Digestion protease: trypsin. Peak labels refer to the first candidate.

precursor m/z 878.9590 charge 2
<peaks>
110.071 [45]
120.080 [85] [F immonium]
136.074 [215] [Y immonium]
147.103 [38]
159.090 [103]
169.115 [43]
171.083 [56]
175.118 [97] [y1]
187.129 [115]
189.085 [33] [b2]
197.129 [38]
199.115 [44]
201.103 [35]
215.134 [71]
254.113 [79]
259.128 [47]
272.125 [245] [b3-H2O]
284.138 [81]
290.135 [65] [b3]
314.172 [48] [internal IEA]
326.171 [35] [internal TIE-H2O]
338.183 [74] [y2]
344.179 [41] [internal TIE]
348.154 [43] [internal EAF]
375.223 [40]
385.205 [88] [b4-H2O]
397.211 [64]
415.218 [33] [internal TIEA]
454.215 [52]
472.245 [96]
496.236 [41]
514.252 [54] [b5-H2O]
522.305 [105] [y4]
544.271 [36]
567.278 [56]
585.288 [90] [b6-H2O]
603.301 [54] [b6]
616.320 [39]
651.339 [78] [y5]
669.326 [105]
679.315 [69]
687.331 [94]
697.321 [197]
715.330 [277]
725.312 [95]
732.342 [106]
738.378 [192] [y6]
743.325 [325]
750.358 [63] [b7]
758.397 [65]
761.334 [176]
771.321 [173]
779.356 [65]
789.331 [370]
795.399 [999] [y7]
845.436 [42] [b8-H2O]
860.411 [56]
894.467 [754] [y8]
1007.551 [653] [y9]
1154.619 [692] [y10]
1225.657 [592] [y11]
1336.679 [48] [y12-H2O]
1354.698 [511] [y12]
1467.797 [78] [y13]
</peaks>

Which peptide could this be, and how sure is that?
* TSTIEAFLVGSEALYR	0.99

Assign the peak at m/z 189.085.
For m/z 189.085, the assignment is b2: the first 2 residues (TS), charge 1+.

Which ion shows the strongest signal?
m/z 795.399 corresponds to y7, i.e. the last 7 residues (GSEALYR), charge 1+.

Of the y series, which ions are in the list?
y1, y2, y4, y5, y6, y7, y8, y9, y10, y11, y12 and y13.